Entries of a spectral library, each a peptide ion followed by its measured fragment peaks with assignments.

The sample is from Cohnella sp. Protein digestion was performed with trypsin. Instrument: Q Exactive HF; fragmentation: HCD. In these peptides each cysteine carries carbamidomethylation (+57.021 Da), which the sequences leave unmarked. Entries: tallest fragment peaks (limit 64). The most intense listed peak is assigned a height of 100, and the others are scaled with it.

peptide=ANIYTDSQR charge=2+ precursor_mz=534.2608
102.0553,1
110.0715,1
120.0813,2
129.1026,5
130.0864,3
136.0760,12 Imm-Y
141.0662,7
143.0819,2
147.1131,2
155.0820,2
158.0928,6 a2
161.0923,6
169.0612,14 b2-NH3
169.0967,2
171.1132,2
175.1196,8 y1
178.0534,2
183.1132,1
186.0878,100 b2
189.0873,5
200.1396,7 int NI-CO
202.0830,3
216.5334,3
228.1345,3 int NI
249.1602,8 int IY-CO
254.1503,15
271.1767,6 a3
277.1549,2 int IY
282.1470,3 b3-NH3
286.1503,1 y2-NH3
299.1724,16 b3
303.4986,3
372.1495,1
372.1959,2 y3-H2O
376.1724,2 y6-H2O^2
379.2106,1
390.2099,20 y3
417.2143,12
431.7114,2
432.7144,3 y7-H2O^2
466.2420,2
505.2362,12 y4
516.2670,1
516.7419,3
524.7521,1
525.2652,1
525.7642,4
526.2444,1
562.2585,2
580.2836,11
589.2681,2
606.1694,1
606.2849,63 y5
664.3658,2
679.3549,6
751.3396,7 y6-H2O
752.3321,4
766.3838,7
769.3484,87 y6
863.4006,2
880.4269,9
882.4323,27 y7
967.4645,2
1007.4391,1
Reliability: near certain, 99%

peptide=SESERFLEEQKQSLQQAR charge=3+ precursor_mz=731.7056
101.0712,21 Imm-Q
102.0550,7 Imm-E
129.1026,83
136.0759,9
147.1129,17
171.1124,9
175.1190,27 y1
178.0529,13
189.0867,19 a2
210.0251,25
217.0816,23 b2
229.1557,9
239.1479,7
240.1333,13
242.1508,7 int LQ
246.1559,14 y2
303.5137,39
374.2164,17 y3
406.7213,10 y7-H2O^2
479.7744,21 y8^2
502.2703,17 y4
534.7945,11 y9-H2O^2
535.7916,11
543.8059,18 y9^2
599.3151,8 y10-H2O^2
608.3231,12 y10^2
608.8135,7
615.3536,23 y5
617.2868,10
660.0101,14
676.3534,11
682.3210,10 b11^2
700.3444,9
702.3937,82 y6
712.0355,8
714.3564,37
720.0237,10
720.6808,8
722.7975,71
723.8189,21
725.6913,22 prec-H2O^3
726.0301,92 prec-NH3^3
737.3489,22 b12-H2O^2
746.3552,21 b12^2
762.3901,8
790.8818,8
813.4200,12 y7-NH3
818.4397,9
830.4490,100 y7
848.3944,11
849.4031,16 b7
871.4397,8
910.9521,8
947.4889,8
958.5366,24 y8
961.4539,10
978.4522,31 b8
980.4758,8
989.0038,16 y16^2
1033.5253,8
1034.5051,9
1107.4928,39 b9
1235.5494,38 b10
1363.6445,14 b11
Reliability: near certain, 99%

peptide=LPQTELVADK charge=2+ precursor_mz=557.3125
101.0717,7 Imm-Q
102.0554,3 Imm-E
110.0719,5
112.0762,7
115.0870,2
120.0811,5
125.0714,39
129.1027,12 y1-H2O
130.0867,3 y1-NH3
132.0770,4
134.9935,7
136.0760,7
147.1131,7 y1
153.0663,100
158.0929,3
171.1134,3
175.1197,30
178.0536,6
183.1137,4
183.1499,3 a2
193.0976,3
194.0310,4
207.1139,2
210.0262,8
211.1089,9
211.1438,3 b2
226.1195,6
258.1557,3
272.1725,3
273.1204,2
275.0809,3
282.1093,5
288.2039,13
303.1801,3
333.1779,3 y3
396.1517,7
401.2877,25
413.1784,3
491.7609,3 y9-H2O^2
492.2605,6 y9-NH3^2
500.3575,5
500.7704,33 y9^2
503.2948,12
505.1678,4
522.1927,5
548.2938,3
548.8054,4 prec-NH3^2
602.3632,2
618.3597,3
694.3582,3
717.4106,17
775.4208,7 y7
781.4584,4
803.4423,6
814.4260,6
831.4528,15
841.4182,4
886.4633,3 y8-NH3
902.5099,3
903.4900,6 y8
942.4908,3
943.4703,15
960.4968,23
1000.5308,3 y9
Reliability: near certain, 99%

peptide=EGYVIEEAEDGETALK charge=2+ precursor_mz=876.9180
102.0558,31 a1
115.0219,12
120.0816,28
126.0560,10
129.0664,10
129.1030,28 y1-H2O
130.0869,15 y1-NH3
133.0865,15
136.0761,100 Imm-Y
144.0661,9
147.1138,25 y1
160.0431,13
167.0828,10
171.1139,13
175.1203,26
176.0209,13
178.0536,53
187.0727,21 b2
193.0973,10
210.0263,58
215.1392,11
218.1504,9
228.1363,12
235.1456,10
260.1989,10 y2
268.1326,11
303.5121,79
304.1314,21
332.1267,21 b3-H2O
350.1346,98 b3
386.4989,10
403.1999,24
421.2105,27 a4
431.1948,25 b4-H2O
432.2850,19 y4
449.2052,48 b4
562.2873,18 b5
618.3481,26 y6
691.3337,12 b6
719.8655,13
733.3758,17 y7
750.3500,10
762.3431,11
763.3756,11
787.3767,10
809.3908,12
844.4228,11
845.3949,13 y8-NH3
846.8908,11
858.3812,59
859.3980,43
862.4167,33 y8
865.4308,11
867.4054,34
867.9068,41 prec-H2O^2
871.3922,18
933.4554,43 y9
991.4653,14
1045.4818,10 y10-NH3
1062.4927,56 y10
1173.5331,17 y11-H2O
1191.5475,87 y11
1304.6205,92 y12
1403.6996,17 y13
Reliability: near certain, 99%